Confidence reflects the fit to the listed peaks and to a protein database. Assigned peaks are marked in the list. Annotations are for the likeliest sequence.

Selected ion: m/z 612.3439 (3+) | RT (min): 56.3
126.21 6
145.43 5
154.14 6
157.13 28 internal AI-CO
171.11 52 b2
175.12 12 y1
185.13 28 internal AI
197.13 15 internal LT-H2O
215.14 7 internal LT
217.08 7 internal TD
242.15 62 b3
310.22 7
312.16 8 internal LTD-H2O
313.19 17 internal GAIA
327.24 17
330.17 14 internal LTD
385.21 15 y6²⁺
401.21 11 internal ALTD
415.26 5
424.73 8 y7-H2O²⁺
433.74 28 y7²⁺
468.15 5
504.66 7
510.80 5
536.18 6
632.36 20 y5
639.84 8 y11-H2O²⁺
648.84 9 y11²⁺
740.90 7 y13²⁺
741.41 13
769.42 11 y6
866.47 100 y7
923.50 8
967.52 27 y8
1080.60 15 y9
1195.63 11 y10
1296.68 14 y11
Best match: LGAIALTDLTPHSALWR
How sure: 0.99
Monoisotopic mass: 1834.0101 Da; Error: -0.1 ppm; Intensity explained: 85%; Protein: Vacuolar protein sorting-associated protein 13D (LOC113504679, A0A7E5WRG5); Residues: 1923-1939; Organism: Trichoplusia ni; Residues whose order the peaks leave open: L1-G2, A5-L6, S13-W16

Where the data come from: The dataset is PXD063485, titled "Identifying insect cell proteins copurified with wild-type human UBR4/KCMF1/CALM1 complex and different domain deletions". Sampled organism(s): Trichoplusia ni. Conditions of this sample: strain: High Five cells; material: purified recombinant human UBR4/KCMF1/CALM1 complex with copurified insect proteins; extract: HisTrap affinity and size-exclusion purification. For digestion, trypsin was used. Which instrument and fragmentation? Orbitrap Exploris 480 and HCD.